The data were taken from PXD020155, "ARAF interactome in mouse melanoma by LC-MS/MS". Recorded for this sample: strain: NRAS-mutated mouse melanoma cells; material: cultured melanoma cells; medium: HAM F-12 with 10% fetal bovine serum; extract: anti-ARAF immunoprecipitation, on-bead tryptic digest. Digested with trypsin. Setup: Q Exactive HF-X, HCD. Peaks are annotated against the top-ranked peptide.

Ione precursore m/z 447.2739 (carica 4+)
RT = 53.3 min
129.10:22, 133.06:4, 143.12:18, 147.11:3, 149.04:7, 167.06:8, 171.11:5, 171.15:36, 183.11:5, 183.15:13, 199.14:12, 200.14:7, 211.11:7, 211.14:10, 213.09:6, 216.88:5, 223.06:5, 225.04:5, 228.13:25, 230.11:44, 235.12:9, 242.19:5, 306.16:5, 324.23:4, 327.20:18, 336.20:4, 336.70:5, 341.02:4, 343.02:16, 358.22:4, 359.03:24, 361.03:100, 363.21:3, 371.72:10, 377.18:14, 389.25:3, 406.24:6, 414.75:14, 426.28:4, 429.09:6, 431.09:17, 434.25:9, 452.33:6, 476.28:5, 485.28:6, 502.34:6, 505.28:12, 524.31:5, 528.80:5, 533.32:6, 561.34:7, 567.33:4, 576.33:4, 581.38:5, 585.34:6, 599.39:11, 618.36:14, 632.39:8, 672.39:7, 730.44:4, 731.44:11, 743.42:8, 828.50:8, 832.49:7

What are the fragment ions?
133.06 [y1], 171.15 [a2], 199.14 [b2], 213.09 [y2-NH3], 230.11 [y2], 306.16 [int. PHA], 324.23 [int. PLI], 327.20 [b3], 363.21 [int. KPH], 377.18 [y3], 406.24 [y7-NH3 2+], 414.75 [y7 2+], 426.28 [b4], 434.25 [int. KPHA], 452.33 [int. PLIK], 502.34 [int. LIKF], 505.28 [y4], 567.33 [y10 2+], 599.39 [int. PLIKF], 618.36 [y5], 730.44 [y13 2+], 731.44 [y6], 828.50 [y7]

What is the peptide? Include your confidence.
VVQVVKPHAPLIKFPN - 0.99

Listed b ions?
b2, b3 and b4.

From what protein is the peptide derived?
Alpha-ketoglutarate dehydrogenase component 4 (Kgd4, Q9CQX8), residues 11 to 26; the same sequence is also encoded elsewhere (other genes: 1).

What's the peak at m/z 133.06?
The peak at m/z 133.06 is assigned to y1, which represents the last residue (N), charge 1+.